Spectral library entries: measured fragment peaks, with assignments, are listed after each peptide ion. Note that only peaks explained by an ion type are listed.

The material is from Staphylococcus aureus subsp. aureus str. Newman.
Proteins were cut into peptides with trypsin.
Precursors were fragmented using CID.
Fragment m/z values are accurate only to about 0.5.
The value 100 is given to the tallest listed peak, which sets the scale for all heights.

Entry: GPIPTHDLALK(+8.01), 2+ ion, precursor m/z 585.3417
mz=240.14; relInt=5; ann=a3
mz=451.77; relInt=60; ann=y8²⁺ or b9²⁺
mz=549.40; relInt=4; ann=y5-H2O
mz=567.35; relInt=38; ann=y5
mz=568.34; relInt=6; ann=y5 M+1
mz=576.08; relInt=46; ann=precursor-H2O²⁺
mz=704.45; relInt=5; ann=y6
mz=718.27; relInt=8; ann=b7
mz=805.55; relInt=4; ann=y7
mz=902.56; relInt=100; ann=y8
mz=903.50; relInt=4; ann=y8 M+1
mz=1015.63; relInt=9; ann=y9 or b10
Estimated confidence: very strong, 99%